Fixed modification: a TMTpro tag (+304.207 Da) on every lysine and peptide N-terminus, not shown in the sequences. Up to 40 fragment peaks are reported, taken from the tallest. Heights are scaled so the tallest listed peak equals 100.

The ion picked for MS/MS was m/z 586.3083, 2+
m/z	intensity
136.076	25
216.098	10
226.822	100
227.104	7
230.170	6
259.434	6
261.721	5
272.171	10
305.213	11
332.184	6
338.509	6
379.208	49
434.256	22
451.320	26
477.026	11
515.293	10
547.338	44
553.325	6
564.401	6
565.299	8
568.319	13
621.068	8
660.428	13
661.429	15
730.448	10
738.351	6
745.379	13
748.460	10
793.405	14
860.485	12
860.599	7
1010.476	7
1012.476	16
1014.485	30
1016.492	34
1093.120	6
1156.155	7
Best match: EMVEGFR (60%)
Observed mass: 1170.602 Da
Labelled peaks: 379.208 = y3, 434.256 = b1, 793.405 = b4, 305.213 = intact tag, 565.299 = b2, 738.351 = y6

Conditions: Cleavage enzyme: trypsin. The instrument in this experiment was Orbitrap Fusion Lumos.